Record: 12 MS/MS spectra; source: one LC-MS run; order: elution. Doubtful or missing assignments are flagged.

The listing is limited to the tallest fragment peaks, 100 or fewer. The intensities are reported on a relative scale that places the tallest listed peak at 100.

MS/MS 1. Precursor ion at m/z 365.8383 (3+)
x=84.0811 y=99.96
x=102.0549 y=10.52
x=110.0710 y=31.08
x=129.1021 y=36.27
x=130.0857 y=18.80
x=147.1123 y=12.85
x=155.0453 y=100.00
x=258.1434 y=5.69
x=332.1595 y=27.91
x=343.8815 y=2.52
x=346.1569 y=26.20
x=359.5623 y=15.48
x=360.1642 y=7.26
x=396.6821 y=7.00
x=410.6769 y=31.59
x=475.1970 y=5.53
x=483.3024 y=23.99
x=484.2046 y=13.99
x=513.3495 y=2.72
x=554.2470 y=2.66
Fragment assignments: {"y1": 147.1123, "b4": 554.2470, "b5²⁺": 346.1569, "b6²⁺": 410.6769, "b7²⁺": 475.1970, "y1-H2O": 129.1021, "y1-NH3": 130.0857, "y2-H2O": 258.1434, "precursor-NH3³⁺": 360.1642, "imm(K-NH3)": 84.0811, "imm(E)": 102.0549, "imm(H)": 110.0710}
Proposed sequence: HRMEHEEK (good, 90%)

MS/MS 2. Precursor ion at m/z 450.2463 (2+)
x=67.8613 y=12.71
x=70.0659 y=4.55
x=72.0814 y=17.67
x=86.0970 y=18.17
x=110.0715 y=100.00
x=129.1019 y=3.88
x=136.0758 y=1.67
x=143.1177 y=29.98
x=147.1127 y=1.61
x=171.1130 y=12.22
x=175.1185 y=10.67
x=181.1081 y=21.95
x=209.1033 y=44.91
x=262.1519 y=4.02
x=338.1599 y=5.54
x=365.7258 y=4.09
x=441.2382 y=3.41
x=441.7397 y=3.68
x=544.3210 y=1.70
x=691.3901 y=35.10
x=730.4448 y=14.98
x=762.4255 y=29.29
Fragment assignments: {"y1": 175.1185, "y5": 544.3210, "y6": 691.3901, "y7": 762.4255, "b2": 209.1033, "b3-H2O": 338.1599, "a2": 181.1081, "precursor-H2O²⁺": 441.2382, "int GI-CO": 143.1177, "int GI": 171.1130, "imm(L/I)": 86.0970, "imm(H)": 110.0715, "precursor-H2O²⁺ M+1": 441.7397}
Proposed sequence: HAFQAGIR (good, 85%)

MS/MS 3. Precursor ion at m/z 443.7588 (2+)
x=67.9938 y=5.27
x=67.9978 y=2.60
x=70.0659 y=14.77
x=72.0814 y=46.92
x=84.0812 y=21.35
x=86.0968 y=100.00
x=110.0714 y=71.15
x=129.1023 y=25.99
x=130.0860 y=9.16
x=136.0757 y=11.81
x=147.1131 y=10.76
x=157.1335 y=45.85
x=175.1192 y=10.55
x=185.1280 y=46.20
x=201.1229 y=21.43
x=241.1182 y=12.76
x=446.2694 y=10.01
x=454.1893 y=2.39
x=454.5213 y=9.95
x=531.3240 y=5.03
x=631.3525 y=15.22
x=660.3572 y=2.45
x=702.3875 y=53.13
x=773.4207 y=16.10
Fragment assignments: {"y1": 175.1192, "y4": 446.2694, "y6": 631.3525, "y7": 702.3875, "y8": 773.4207, "b2": 185.1280, "a2": 157.1335, "imm(L/I)": 86.0968}
Proposed sequence: LAAGQGLTR (good, 95%)

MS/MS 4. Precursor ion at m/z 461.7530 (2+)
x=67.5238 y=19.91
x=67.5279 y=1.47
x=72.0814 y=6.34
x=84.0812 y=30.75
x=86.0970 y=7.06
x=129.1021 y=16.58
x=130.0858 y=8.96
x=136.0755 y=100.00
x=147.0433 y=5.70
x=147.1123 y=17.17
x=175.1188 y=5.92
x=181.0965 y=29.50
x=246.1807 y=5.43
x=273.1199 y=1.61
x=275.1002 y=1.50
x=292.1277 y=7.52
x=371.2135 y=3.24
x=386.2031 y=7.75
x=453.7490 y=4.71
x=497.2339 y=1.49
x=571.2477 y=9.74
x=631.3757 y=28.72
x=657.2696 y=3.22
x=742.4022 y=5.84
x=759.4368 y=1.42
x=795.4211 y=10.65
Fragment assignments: {"y1": 147.1123, "y2": 246.1807, "y6": 631.3757, "y7": 759.4368, "b2": 292.1277, "y1-H2O": 129.1021, "y1-NH3": 130.0858, "y7-NH3": 742.4022, "y7-H2O²⁺": 371.2135, "b2-NH3": 275.1002, "int SAN": 273.1199, "int SANL": 386.2031, "imm(V)": 72.0814, "imm(K-NH3)": 84.0812, "imm(L/I)": 86.0970, "imm(Y)": 136.0755}
Proposed sequence: YQSANLVK (good, 85%)

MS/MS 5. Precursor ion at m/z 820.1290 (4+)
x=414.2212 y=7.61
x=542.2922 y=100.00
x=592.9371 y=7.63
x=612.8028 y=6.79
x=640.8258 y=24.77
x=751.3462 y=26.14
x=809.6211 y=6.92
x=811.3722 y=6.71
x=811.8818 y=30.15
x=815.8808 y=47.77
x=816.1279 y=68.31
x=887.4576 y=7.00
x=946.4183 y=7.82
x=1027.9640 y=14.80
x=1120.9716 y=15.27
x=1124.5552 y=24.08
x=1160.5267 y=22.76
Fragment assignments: {"y7²⁺": 414.2212, "y10²⁺": 640.8258, "y14³⁺": 592.9371, "y15²⁺": 946.4183, "y16²⁺": 1027.9640, "y18²⁺": 1120.9716, "b13²⁺": 751.3462, "precursor-NH3⁴⁺": 815.8808, "precursor-NH3⁴⁺ M+1": 816.1279}
Proposed sequence: VTVRHDLSEGEYDQC(cam)HAC(cam)RHPINAQER (tentative, 60%)

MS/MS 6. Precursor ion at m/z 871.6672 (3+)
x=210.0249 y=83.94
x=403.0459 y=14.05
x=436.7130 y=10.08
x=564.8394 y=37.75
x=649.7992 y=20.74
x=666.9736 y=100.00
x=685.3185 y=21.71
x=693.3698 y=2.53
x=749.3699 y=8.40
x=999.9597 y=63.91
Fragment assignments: -
Proposed sequence: unknown

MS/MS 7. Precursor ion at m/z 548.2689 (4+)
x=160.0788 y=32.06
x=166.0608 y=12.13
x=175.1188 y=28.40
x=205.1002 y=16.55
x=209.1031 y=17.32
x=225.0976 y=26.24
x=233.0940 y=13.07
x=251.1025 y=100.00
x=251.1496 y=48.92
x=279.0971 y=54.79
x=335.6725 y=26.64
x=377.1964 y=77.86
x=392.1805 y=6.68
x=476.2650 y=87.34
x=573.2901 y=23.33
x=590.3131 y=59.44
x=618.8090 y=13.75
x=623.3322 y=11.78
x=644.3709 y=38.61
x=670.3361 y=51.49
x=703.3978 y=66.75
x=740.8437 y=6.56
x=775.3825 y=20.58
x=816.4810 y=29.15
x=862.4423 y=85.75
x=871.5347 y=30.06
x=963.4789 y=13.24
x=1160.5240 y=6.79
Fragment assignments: {"y1": 175.1188, "y3": 377.1964, "y4": 476.2650, "y5": 623.3322, "b2": 209.1031, "b5": 573.2901, "b11²⁺": 618.8090, "b13²⁺": 740.8437}
Proposed sequence: AHNIHIHQGIDEDSFVAMR (fair, 80%); else AHNIHIHQGISEDDFVAMR (speculative, 10%)
More than one peptide fits the precursor and some of the fragments.

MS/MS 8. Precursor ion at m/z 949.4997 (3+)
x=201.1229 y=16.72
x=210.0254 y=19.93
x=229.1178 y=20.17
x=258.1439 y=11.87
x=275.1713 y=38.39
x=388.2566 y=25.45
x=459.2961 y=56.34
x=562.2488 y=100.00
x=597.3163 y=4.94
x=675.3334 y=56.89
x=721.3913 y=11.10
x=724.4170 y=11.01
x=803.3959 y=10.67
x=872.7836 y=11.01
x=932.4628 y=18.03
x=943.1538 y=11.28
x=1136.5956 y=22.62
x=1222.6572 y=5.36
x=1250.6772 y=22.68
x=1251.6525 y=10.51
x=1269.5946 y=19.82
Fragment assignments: -
Proposed sequence: unassigned

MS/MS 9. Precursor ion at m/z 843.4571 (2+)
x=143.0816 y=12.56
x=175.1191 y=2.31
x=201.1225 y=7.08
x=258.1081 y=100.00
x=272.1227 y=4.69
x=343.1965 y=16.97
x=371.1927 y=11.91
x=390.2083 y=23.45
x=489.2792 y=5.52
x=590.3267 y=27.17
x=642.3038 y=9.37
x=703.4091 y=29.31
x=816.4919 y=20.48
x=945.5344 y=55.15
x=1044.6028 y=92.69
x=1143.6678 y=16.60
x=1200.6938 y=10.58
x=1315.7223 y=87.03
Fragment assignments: {"y1": 175.1191, "y9": 1044.6028, "y10": 1200.6938, "y11": 1315.7223, "b3": 258.1081, "b4": 371.1927, "a4": 343.1965, "int VT": 201.1225}
Proposed sequence: EAGIDRPSQVTMLLR (fair, 70%)

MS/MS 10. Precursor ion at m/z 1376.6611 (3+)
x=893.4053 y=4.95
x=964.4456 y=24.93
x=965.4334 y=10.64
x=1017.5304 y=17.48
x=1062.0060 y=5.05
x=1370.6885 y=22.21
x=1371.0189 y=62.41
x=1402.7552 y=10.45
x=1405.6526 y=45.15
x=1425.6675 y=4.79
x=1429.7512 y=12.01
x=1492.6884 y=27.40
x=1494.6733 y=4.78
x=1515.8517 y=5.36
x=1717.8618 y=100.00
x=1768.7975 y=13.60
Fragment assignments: -
Proposed sequence: none found

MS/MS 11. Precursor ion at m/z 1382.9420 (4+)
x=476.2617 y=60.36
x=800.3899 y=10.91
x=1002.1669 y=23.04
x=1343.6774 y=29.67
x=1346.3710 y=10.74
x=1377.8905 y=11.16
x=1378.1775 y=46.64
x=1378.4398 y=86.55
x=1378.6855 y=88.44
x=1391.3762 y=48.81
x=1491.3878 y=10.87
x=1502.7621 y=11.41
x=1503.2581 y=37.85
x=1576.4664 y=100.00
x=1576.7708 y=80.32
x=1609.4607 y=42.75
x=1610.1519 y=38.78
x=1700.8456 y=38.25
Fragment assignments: -
Proposed sequence: no confident match

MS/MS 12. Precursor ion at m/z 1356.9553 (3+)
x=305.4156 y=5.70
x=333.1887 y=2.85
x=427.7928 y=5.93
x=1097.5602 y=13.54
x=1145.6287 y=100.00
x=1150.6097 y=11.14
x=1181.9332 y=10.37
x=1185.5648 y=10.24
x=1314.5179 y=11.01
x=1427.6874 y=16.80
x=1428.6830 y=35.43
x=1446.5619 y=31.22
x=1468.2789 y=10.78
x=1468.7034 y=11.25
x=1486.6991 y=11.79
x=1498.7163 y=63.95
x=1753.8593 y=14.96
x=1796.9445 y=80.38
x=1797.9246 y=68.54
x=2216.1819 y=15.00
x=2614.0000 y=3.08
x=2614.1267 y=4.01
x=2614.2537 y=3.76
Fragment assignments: {"y2": 333.1887, "y9": 1097.5602, "y13": 1427.6874, "y14": 1498.7163, "y17": 1753.8593, "b14": 1446.5619, "b13-H2O": 1314.5179}
Proposed sequence: GGHDLTGYEDGTENPTDEEAVQAAIAADGSSFAAFQLWK (tentative, 60%)

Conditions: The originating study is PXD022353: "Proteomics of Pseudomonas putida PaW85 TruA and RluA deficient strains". Derived from Pseudomonas putida KT2440. Sample details: strain: PaW85 (KT2440 isogenic); material: whole cells; genotype: wild type; medium: M9 glucose + casamino acids; time: mid-log phase. Digestion: trypsin. Spectra were acquired on LTQ Orbitrap XL.